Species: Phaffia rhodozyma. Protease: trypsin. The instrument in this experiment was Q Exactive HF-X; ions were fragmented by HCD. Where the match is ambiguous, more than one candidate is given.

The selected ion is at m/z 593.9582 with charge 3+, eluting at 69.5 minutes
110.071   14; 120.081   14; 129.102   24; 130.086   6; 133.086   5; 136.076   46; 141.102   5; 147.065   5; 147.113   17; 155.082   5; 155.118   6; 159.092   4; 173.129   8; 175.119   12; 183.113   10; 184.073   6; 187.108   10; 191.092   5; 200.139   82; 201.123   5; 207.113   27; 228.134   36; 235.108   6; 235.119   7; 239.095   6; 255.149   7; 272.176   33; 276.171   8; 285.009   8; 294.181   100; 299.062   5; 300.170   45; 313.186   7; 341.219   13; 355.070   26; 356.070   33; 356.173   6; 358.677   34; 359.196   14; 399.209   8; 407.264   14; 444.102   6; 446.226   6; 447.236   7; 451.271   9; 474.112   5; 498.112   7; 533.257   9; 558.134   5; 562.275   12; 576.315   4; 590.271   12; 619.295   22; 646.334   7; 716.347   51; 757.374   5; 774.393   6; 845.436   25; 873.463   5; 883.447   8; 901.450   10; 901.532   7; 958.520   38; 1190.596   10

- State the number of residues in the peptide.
  Length: 15 residues.

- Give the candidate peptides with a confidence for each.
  {"SFAFHPTLYPGYSHR": "secure"}

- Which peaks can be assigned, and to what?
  {"716.347": "y6", "136.076": "immonium Y", "358.677": "y6++", "207.113": "a2", "619.295": "y5", "120.081": "immonium F", "110.071": "immonium H", "175.119": "y1", "590.271": "b5", "562.275": "y4", "1190.596": "y10", "901.450": "b8", "399.209": "y3", "883.447": "b8-H2O", "356.173": "internal AFH", "235.108": "b2", "873.463": "a8"}
Probably co-isolated: NILAQLSSPDK, charge 2, m/z 593.33; its peaks: y1 147.113, b2 228.134, b3 341.219, y4 446.226, y5 533.257, y7 774.393, y8 845.436, y9 958.520